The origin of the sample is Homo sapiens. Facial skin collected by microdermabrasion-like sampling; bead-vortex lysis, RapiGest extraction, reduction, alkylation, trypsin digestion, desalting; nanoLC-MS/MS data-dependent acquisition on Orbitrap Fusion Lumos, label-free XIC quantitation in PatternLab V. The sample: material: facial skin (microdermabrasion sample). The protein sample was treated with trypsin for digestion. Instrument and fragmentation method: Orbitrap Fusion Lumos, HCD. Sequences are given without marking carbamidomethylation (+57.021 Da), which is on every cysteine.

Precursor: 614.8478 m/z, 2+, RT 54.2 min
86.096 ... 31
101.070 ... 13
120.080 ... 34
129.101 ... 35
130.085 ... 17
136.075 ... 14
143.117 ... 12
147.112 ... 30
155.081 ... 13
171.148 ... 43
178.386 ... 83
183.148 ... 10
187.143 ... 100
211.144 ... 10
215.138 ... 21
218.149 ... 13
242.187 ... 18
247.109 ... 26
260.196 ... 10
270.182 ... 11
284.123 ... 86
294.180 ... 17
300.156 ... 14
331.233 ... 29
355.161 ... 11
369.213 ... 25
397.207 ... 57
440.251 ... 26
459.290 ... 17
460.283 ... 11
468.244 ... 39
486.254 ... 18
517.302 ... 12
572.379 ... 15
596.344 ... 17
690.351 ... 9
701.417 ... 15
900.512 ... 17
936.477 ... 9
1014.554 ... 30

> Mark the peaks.
a2	187.143
y1-H2O	129.101
immonium L/I	86.096
y1	147.112
y10	1014.554
y3	331.233
b2	215.138
y2-H2O	242.187
y9	900.512
y5	459.290
y1-NH3	130.085
y7	701.417
y6	572.379
int(ELG)	300.156
immonium Q	101.070
y2	260.196

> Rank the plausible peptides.
TINAQELGAALK
Reliability: high

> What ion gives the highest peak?
m/z 187.143 = a2; the first 2 residues (TI), charge 1+, minus CO.

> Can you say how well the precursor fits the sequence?
The theoretical m/z is 614.8484, which gives an error of -1.0 ppm.

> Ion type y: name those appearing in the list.
y1, y2, y3, y5, y6, y7, y9 and y10.

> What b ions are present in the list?
b2.